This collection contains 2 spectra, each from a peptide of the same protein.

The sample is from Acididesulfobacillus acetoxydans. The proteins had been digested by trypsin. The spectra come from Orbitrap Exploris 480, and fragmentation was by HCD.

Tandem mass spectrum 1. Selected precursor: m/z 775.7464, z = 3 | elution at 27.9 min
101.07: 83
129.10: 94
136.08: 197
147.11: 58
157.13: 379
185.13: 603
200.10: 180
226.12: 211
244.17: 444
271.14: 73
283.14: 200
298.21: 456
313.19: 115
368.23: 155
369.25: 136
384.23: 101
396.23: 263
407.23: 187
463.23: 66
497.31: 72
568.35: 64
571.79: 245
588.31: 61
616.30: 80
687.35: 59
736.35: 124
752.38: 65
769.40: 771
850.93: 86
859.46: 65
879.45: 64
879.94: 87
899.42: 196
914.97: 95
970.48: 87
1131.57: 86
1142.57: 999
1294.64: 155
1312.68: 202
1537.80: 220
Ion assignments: 147.11 = y1, 244.17 = y2, 407.23 = y3, 859.46 = y7, 1142.57 = y10, 571.79 = y10 2+, 1312.68 = y12, 1537.80 = y14, 769.40 = y14 2+, 850.93 = y15 2+, 879.45 = y16 2+, 914.97 = y17 2+, 185.13 = b2, 298.21 = b3, 369.25 = b4, 497.31 = b5, 568.35 = b6, 129.10 = y1-H2O, 970.48 = y8-H2O, 157.13 = a2, 200.10 = int(AQ), 226.12 = int(PQ), 271.14 = int(AQA), 283.14 = int(PQG), 313.19 = int(LAQ), 384.23 = int(LAQA), 396.23 = int(PQGL), 101.07 = Imm-Q, 136.08 = Imm-Y, 879.94 = y16 2+ 13C
Proposed peptide: ALLAQAGYPQGLPGEHAMIYPK
How sure: 99%
Other contenders: nothing close

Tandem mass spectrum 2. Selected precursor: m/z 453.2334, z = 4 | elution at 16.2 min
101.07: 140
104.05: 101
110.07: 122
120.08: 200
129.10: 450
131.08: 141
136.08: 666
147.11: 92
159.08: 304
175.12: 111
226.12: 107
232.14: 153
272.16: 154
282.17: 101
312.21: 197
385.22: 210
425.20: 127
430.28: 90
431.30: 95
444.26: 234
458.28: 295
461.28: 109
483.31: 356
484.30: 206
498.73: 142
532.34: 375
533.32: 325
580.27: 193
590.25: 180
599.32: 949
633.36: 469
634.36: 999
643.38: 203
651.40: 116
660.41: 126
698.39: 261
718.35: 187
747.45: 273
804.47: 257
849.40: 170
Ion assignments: 175.12 = y1, 232.14 = y2, 590.25 = y5, 718.35 = y6, 849.40 = y7, 425.20 = y7 2+, 498.73 = y8 2+, 580.27 = y9 2+, 483.31 = b4, 651.40 = b6, 282.17 = b5-NH3 2+, 634.36 = b6-NH3, 101.07 = Imm-Q, 104.05 = Imm-M, 120.08 = Imm-F, 136.08 = Imm-Y
Proposed peptide: LVRNPAYFMKDQDGR
How sure: 99%
Other contenders: nothing close
Further peaks fit a co-eluting peptide: RIDVDVQTGKVK/3 at m/z 453.27, with 147.11 = y1, 385.22 = b3, 431.30 = y4, 599.32 = b5, 660.41 = y6, 698.39 = b6

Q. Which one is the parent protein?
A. Periplasmic dipeptide transport protein (DEACI_3319, A0A8S0X6L4).

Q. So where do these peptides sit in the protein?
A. LVRNPAYFMKDQDGR (240-254), ALLAQAGYPQGLPGEHAMIYPK (381-402).

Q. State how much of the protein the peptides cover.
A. 37/561 residues (7%).